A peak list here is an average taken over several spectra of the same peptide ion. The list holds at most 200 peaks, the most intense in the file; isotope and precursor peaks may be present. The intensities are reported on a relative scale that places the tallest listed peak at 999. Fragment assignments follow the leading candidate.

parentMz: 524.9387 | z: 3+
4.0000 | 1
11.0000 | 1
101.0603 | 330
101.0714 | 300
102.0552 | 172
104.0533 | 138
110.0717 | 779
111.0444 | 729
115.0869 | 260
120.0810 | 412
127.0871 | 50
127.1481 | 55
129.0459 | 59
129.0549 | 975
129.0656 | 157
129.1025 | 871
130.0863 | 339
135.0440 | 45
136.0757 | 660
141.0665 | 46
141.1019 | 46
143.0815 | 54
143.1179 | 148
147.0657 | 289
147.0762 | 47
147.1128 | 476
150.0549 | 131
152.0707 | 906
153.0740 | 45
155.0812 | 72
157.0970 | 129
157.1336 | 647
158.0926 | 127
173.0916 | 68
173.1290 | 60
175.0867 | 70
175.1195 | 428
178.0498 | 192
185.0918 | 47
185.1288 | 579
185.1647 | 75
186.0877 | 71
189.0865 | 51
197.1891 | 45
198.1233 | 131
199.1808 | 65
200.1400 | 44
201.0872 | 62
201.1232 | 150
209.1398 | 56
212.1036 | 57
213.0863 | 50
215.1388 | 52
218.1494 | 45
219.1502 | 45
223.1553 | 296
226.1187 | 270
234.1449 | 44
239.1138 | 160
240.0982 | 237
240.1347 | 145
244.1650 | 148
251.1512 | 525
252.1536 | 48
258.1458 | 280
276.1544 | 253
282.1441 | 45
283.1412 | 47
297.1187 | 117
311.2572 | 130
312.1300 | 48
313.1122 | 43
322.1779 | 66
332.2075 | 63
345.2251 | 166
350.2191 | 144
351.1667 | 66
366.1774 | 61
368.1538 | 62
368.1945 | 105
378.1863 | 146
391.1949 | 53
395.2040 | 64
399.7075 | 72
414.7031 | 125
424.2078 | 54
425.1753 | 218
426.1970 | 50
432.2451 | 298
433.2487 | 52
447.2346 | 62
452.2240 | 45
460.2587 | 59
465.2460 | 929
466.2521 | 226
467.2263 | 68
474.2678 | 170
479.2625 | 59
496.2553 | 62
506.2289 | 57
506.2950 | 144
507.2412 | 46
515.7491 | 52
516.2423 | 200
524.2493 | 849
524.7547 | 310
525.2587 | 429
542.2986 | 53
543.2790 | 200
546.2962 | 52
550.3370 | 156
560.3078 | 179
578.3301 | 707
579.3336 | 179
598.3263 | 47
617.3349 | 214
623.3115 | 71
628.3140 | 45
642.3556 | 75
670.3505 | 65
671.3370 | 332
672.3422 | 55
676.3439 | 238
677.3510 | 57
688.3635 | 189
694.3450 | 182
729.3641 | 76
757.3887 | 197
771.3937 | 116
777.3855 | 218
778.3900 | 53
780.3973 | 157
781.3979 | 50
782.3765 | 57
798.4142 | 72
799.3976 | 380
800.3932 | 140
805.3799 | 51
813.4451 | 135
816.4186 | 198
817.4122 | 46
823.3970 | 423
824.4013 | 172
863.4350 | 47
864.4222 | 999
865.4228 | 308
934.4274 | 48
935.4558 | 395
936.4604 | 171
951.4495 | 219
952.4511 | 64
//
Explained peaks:
m/z 101.0714: immonium Q
m/z 102.0552: immonium E
m/z 110.0717: immonium H
m/z 129.1025: y1-H2O
m/z 130.0863: y1-NH3
m/z 136.0757: immonium Y
m/z 147.1128: y1
m/z 223.1553: a2
m/z 251.1512: b2
m/z 252.1536: b2 iso1
m/z 258.1458: y2-H2O
m/z 276.1544: y2
m/z 332.2075: b3-H2O
m/z 350.2191: b3
m/z 399.7075: y7-H2O²⁺
m/z 432.2451: y4
m/z 433.2487: y4 iso1
m/z 447.2346: b4-H2O
m/z 465.2460: b4
m/z 466.2521: b4 iso1
m/z 507.2412: internal-VDLY(+15.99)
m/z 542.2986: y5-H2O
m/z 543.2790: y5-NH3
m/z 550.3370: a5
m/z 560.3078: y5
m/z 578.3301: b5
m/z 579.3336: b5 iso1
m/z 670.3505: y6-H2O
m/z 671.3370: y6-NH3
m/z 672.3422: y6-NH3 iso1
m/z 688.3635: y6
m/z 757.3887: b6
m/z 798.4142: y7-H2O
m/z 799.3976: y7-NH3
m/z 800.3932: y7-NH3 iso1
m/z 816.4186: y7
m/z 817.4122: y7 iso1
Best candidate: HLVDLY(+15.99)QQQGVEK
How sure: 0.99
Modified residues: oxidation on Y6; Elemental formula: C69H109N19O23; Theoretical neutral mass: 1571.7944 Da; Bond coverage: 10 of 12; Protein match: Transaldolase A (talA, P0A867); Residues: 113-125; Residues whose order the peaks leave open: H1-L2, G10-V11

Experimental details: Origin (species): Escherichia coli. Acquired with HCD fragmentation.